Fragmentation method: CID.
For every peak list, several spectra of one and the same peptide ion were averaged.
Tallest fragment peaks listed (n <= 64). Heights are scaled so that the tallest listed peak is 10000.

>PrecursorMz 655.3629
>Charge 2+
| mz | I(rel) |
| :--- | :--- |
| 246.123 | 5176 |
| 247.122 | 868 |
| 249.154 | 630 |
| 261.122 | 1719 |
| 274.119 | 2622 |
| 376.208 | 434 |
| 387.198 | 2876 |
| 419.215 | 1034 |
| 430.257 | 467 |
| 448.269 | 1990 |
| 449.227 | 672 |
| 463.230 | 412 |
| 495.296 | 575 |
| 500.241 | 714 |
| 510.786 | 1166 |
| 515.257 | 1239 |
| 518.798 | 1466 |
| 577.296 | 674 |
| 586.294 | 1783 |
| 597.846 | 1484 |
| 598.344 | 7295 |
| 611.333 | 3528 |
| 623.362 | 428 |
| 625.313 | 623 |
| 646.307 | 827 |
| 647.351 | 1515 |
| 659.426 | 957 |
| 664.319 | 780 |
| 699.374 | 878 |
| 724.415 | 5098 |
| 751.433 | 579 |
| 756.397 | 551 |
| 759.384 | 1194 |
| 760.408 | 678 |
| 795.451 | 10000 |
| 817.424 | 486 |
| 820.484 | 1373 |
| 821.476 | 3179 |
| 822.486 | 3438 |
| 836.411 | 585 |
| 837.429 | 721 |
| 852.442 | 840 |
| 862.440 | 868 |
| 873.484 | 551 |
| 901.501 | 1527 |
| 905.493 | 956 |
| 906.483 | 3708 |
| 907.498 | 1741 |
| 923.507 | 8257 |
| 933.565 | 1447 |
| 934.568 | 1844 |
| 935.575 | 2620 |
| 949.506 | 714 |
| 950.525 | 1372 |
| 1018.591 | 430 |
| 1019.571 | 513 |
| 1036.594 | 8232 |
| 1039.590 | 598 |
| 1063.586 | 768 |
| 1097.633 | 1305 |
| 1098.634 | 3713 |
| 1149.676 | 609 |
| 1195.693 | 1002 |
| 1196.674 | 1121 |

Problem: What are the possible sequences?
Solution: C(cam)LLQALYTSIK
Confidence: 0.99
Could also be: none close

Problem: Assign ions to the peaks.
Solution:
- y7, 795.451
- y8, 923.507
- y9, 1036.594
- a2, 246.123
- y6, 724.415
- y8-NH3, 906.483
- y5, 611.333
- b3, 387.198
- b2, 274.119
- y4, 448.269
- b5, 586.294
- y8-NH3 13C, 907.498
- y9^2+, 518.798
- b4, 515.257
- y8-H2O, 905.493
- b6, 699.374
- a2 13C, 247.122
- b7, 862.440
- internal ALYT, 449.227
- y10, 1149.676
- y9-NH3, 1019.571
- y4-H2O, 430.257
- y9-H2O, 1018.591

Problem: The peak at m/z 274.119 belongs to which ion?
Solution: m/z 274.119 is assigned as b2, that is, the first 2 residues (CL), charge 1+.

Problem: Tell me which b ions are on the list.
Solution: b2, b3, b4, b5, b6 and b7.

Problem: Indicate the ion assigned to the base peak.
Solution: Identity of m/z 795.451: y7 - the last 7 residues (ALYTSIK), charge 1+.